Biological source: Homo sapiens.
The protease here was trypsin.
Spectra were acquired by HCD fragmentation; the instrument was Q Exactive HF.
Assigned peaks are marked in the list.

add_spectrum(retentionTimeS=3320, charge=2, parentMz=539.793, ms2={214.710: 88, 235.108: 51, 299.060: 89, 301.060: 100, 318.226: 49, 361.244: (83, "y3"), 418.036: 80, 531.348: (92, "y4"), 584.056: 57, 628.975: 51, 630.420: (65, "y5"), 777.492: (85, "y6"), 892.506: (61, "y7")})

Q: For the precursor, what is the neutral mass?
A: (m/z − 1.00728) × 2 = 1077.571 Da.

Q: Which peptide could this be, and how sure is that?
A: GEDFVK[+42.0106]TLK
Probability correct: 0.98

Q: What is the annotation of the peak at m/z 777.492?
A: At m/z 777.492: y6, corresponding to the last 6 residues (FVKTLK), charge 1+.

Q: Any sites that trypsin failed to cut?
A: None were missed.

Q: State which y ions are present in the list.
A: y3, y4, y5, y6 and y7.